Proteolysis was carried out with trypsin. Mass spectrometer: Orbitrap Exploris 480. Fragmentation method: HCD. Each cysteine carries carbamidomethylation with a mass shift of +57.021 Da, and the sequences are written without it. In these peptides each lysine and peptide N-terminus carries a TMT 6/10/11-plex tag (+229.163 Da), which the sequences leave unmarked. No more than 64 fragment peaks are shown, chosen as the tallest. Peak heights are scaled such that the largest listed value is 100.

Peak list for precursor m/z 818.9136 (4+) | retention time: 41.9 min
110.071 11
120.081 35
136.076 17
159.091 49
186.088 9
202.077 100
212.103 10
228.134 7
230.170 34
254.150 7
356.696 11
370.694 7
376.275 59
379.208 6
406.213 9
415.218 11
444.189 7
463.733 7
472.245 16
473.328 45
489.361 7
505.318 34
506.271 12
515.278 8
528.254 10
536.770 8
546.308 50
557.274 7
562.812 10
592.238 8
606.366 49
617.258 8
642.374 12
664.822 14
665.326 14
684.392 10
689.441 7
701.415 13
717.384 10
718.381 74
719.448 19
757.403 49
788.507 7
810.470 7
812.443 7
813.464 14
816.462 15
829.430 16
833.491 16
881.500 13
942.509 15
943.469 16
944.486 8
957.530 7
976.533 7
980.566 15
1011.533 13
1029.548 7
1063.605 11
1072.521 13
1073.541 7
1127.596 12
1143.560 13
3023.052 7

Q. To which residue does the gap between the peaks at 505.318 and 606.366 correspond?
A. Gap of 101.048 observed, consistent with residue mass 101.048 for threonine (T).

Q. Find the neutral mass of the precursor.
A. With 1.00728 as the proton mass, (m/z − 1.00728) × 4 = 3271.625 Da.

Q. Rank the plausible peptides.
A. {"TTNPNWEAQGLNSENFIM[Oxidation]FNLTEK": 0.99}

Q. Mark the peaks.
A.
  120.081 Imm-F
  159.091 Imm-W
  230.170 whole tag
  376.275 y1
  505.318 y2
  546.308 b3
  606.366 y3
  719.448 y4
  757.403 b5
  816.462 y5-NH3
  833.491 y5
  980.566 y6
  1072.521 b7
  1127.596 y7
  1143.560 b8

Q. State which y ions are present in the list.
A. y1, y2, y3, y4, y5, y6 and y7.